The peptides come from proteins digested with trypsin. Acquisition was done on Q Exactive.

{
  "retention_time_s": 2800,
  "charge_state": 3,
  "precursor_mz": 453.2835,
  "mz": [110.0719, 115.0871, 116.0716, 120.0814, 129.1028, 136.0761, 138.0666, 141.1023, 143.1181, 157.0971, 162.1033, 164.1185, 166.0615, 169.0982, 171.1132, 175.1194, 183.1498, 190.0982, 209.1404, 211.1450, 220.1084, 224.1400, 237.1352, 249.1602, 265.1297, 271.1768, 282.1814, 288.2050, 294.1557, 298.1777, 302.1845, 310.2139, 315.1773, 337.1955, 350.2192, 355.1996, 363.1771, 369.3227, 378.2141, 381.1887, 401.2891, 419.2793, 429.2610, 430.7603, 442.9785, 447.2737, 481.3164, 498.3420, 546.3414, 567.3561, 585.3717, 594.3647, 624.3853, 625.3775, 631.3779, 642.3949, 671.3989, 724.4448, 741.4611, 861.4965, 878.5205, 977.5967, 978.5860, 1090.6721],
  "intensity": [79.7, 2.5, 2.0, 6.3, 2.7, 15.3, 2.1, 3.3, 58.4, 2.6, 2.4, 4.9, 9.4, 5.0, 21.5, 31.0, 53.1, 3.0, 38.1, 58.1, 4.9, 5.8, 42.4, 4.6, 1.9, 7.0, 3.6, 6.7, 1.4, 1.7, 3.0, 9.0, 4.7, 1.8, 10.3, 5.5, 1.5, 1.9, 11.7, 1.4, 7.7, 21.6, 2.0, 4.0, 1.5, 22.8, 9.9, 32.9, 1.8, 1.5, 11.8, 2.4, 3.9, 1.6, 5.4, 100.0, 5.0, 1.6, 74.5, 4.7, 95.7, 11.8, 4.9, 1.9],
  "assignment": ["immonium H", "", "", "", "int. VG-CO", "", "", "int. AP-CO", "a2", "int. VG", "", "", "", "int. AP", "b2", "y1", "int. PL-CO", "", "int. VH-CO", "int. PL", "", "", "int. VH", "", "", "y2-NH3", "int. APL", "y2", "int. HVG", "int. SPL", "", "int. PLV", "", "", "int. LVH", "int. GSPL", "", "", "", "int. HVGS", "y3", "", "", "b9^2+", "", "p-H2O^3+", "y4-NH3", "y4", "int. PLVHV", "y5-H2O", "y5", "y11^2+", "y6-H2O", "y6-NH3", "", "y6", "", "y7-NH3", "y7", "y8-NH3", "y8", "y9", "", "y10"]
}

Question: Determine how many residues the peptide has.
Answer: Number of residues: 13.

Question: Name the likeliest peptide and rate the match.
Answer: VAPLVHVGSPLIR
Reliability: firm

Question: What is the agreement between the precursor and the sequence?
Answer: Theoretical m/z 453.2820; mass error +3.3 ppm.

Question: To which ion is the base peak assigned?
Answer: The peak at m/z 642.3949 belongs to y6, i.e. the last 6 residues (GSPLIR), charge 1+.

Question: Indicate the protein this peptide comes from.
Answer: Ser/Thr phosphatase family protein (FUT82_10335, A0A0B7GWH9, Treponema phagedenis), residues 152 to 164.